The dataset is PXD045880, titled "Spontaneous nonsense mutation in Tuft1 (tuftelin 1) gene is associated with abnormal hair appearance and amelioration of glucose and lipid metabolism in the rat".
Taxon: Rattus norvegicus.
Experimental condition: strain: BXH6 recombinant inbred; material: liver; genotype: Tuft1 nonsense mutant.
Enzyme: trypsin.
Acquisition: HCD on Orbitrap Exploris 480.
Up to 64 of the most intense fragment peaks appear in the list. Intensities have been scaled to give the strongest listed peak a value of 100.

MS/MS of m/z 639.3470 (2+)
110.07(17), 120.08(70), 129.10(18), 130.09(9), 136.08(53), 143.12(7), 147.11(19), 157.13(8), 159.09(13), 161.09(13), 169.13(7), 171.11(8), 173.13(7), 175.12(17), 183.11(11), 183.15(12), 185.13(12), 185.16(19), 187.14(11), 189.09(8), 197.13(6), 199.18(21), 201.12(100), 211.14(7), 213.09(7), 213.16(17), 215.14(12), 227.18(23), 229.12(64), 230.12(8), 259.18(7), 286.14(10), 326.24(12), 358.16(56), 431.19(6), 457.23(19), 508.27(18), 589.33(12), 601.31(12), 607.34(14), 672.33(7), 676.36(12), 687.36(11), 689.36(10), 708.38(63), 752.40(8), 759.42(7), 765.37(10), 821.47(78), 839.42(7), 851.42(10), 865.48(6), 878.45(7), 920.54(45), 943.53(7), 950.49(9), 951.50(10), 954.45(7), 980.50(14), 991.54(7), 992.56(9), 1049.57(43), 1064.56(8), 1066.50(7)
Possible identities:
* DLEVITVWFR (confident)
Monoisotopic mass: 1276.6816 Da; Mass error: -1.7 ppm; Matched intensity: 57%; Bond coverage: 7 of 9; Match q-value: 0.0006; Source protein: FERM, ARHGEF and pleckstrin domain-containing protein 2 (Farp2, D3ZFK8); Observed mass: 1276.679 Da
Identified fragments: 120.08 F immonium | 159.09 W immonium | 175.12 y1+ | 185.16 internal VI-CO | 187.14 internal IT-CO | 197.13 internal IT-H2O | 201.12 a2+ | 213.16 internal VI | 215.14 internal IT | 229.12 b2+ | 358.16 b3+ | 457.23 b4+ | 508.27 y3+ | 607.34 y4+ | 708.38 y5+ | 821.47 y6+ | 920.54 y7+ | 1049.57 y8+